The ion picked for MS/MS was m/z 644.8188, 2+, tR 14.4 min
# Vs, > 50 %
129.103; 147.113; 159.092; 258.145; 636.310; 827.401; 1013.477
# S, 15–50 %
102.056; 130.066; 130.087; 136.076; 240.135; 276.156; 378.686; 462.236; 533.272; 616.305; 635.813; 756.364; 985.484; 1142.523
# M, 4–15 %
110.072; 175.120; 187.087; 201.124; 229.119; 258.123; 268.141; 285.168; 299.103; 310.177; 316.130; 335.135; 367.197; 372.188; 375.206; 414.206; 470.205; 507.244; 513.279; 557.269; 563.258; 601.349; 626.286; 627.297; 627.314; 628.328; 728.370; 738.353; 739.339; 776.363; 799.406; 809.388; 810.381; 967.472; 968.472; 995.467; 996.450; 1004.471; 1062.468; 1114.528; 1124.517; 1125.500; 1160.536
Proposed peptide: QREVNEAWEK
Probability: 99%
Modifications: none
Molecular formula: C55H85N17O19
Calculated monoisotopic mass: 1287.6208 Da
Mass error: +1.8 ppm
Intensity explained: 82%
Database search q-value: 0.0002
Protein match: Spectrin alpha chain, non-erythrocytic 1-like (LOC116308157, A0A6P8J9G7)
Residues: 233-242
Order not fixed by the main ion series: Q1-R2, N5-E6
Marked peaks:
102.056	immonium E
129.103	y1-H2O
130.087	y1-NH3
147.113	y1
159.092	immonium W
201.124	int EV-CO
229.119	int EV
258.123	int AW
258.145	y2-H2O
268.141	b2-NH3
276.156	y2
285.168	b2
316.130	int WE
378.686	b6²⁺
414.206	b3
462.236	y3
507.244	b8²⁺
513.279	b4
533.272	y4
563.258	b9-NH3²⁺
635.813	precursor-H2O²⁺
636.310	precursor-NH3²⁺
728.370	a6
738.353	b6-H2O
739.339	b6-NH3
756.364	b6
776.363	y6
799.406	a7
809.388	b7-H2O
810.381	b7-NH3
827.401	b7
985.484	a8
995.467	b8-H2O
996.450	b8-NH3
1004.471	y8
1013.477	b8
1114.528	a9
1124.517	b9-H2O
1125.500	b9-NH3
1142.523	b9

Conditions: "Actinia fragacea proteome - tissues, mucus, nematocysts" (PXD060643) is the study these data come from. Species sampled: Actinia fragacea. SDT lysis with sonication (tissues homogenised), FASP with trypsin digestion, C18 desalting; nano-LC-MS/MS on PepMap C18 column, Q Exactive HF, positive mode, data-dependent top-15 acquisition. Recorded for this sample: extract: SDT buffer protein extract, trypsin digest. Protein digestion was performed with trypsin. Which instrument and fragmentation? Q Exactive HF and HCD.